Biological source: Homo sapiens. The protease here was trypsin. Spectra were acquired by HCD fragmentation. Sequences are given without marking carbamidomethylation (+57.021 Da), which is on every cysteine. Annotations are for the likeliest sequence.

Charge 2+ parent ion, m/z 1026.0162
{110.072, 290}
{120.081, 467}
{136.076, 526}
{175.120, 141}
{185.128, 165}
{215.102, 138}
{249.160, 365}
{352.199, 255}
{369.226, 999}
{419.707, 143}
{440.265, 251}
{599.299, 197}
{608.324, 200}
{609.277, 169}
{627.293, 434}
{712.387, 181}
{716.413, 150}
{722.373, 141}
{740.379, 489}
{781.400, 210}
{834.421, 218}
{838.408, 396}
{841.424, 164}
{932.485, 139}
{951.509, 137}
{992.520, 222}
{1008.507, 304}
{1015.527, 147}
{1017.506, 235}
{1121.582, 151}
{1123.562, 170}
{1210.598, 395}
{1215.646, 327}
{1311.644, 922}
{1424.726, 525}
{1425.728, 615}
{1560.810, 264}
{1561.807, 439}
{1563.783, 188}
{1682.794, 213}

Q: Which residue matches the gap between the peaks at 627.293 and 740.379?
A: The two peaks differ by 113.086; this matches leucine or isoleucine (L/I), residue mass 113.084.

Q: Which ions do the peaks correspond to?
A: 175.120 is y1 +R, 369.226 is y3 +PP, 440.265 is y4 +A, 716.413 is y6 +YL, 992.520 is y8 +FE, 1123.562 is y9 +M, 1210.598 is y10 +S, 1311.644 is y11 +T, 1424.726 is y12 +L, 1561.807 is y13 +H, 781.400 is y13^2+, 627.293 is b6, 740.379 is b7 +L, 841.424 is b8 +T, 1682.794 is b15, 352.199 is y3-NH3, 609.277 is b6-H2O, 722.373 is b7-H2O, 599.299 is a6, 712.387 is a7, 1017.506 is p-NH3^2+, 185.128 is int LA, 110.072 is imm(H), 120.081 is imm(F), 136.076 is imm(Y), 1425.728 is y12 13C

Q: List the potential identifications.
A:
- GMLSTHLTSMFEYLAPPR (very strong, 99%)

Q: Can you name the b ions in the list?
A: b6, b7, b8 and b15.

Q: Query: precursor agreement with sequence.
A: Computed m/z 1026.0081, giving +7.9 ppm error.

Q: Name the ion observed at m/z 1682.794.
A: m/z 1682.794 = b15; the first 15 residues (GMLSTHLTSMFEYLA), charge 1+.

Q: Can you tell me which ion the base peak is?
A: That peak, m/z 369.226, is y3: the last 3 residues (PPR), charge 1+.